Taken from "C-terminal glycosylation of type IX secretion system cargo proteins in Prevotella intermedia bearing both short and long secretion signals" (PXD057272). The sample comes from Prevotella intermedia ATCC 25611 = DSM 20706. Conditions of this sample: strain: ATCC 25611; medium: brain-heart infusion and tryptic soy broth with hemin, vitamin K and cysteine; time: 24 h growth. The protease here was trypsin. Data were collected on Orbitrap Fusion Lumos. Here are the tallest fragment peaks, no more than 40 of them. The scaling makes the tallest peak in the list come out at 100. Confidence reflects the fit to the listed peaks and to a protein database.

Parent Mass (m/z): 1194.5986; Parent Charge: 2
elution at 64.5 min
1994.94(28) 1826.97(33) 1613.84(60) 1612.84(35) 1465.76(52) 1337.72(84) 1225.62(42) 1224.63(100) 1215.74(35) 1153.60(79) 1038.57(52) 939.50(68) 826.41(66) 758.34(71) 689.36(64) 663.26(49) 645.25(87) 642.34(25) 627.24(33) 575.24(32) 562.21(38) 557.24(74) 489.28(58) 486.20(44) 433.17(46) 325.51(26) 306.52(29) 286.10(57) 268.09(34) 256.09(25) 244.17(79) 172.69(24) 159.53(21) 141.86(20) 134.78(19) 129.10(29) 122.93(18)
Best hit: [Acetyl]-ENFETLFQLADVLHAEVGASR (0.90)
Molecular formula: C106H162N28O35
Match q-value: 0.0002
Stretches of unproven order: E1-N2, A15-E16, V17-R21
Peak identities:
1994.94(28)(?) 1826.97(33)(y17) 1613.84(60)(y15 13C) 1612.84(35)(y15) 1465.76(52)(y14) 1337.72(84)(y13) 1225.62(42)(?) 1224.63(100)(y12) 1215.74(35)(?) 1153.60(79)(y11) 1038.57(52)(y10) 939.50(68)(y9) 826.41(66)(y8) 758.34(71)(b6-H2O) 689.36(64)(y7) 663.26(49)(b5) 645.25(87)(b5-H2O) 642.34(25)(?) 627.24(33)(?) 575.24(32)(?) 562.21(38)(b4) 557.24(74)(?) 489.28(58)(y5) 486.20(44)(?) 433.17(46)(b3) 325.51(26)(?) 306.52(29)(?) 286.10(57)(b2) 268.09(34)(b2-H2O) 256.09(25)(?) 244.17(79)(?) 172.69(24)(?) 159.53(21)(?) 141.86(20)(?) 134.78(19)(?) 129.10(29)(?) 122.93(18)(?)